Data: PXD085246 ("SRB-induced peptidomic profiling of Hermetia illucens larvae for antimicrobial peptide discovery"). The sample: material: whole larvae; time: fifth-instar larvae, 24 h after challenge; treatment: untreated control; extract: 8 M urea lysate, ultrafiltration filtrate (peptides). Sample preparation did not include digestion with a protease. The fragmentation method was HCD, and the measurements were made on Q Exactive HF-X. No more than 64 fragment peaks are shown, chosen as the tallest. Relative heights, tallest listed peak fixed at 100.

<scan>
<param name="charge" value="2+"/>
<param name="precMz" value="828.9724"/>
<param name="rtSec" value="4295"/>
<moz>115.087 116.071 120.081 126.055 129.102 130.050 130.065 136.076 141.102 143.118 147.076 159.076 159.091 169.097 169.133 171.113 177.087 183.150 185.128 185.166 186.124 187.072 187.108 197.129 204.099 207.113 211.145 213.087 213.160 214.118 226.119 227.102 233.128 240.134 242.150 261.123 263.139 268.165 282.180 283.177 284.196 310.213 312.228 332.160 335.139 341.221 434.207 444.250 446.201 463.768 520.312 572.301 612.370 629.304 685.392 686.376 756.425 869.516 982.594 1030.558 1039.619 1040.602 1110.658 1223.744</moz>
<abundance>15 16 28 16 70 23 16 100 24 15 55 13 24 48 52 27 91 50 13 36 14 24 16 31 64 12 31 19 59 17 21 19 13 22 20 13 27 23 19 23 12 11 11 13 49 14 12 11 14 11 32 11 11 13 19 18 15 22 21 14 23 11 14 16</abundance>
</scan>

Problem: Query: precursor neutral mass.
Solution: 1655.930 Da; that is (m/z − 1.00728) times 2.

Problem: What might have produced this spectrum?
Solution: [Acetyl]-SKKADIALIGLAVMGQ [0.98]

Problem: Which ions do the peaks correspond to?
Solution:
* 147.08 = y1
* 204.10 = y2
* 335.14 = y3
* 434.21 = y4
* 130.05 = b1
* 572.30 = b5
* 685.39 = b6
* 756.43 = b7
* 869.52 = b8
* 982.59 = b9
* 1039.62 = b10
* 520.31 = b10++
* 1223.74 = b12
* 612.37 = b12++
* 187.07 = y2-NH3
* 240.13 = b2-H2O
* 242.15 = internal-GLA
* 284.20 = internal-LIG
* 341.22 = internal-GLAV

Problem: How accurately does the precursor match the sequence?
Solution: Taking 828.9713 as the calculated m/z, the error equals +1.3 ppm.

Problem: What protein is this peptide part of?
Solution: 6-phosphogluconate dehydrogenase, decarboxylating (HERILL_LOCUS900, A0A7R8YLW2), residues 2 to 17.

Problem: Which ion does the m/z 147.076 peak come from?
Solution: m/z: 147.076 | Ion: y1 | Description: the last residue (Q), charge 1+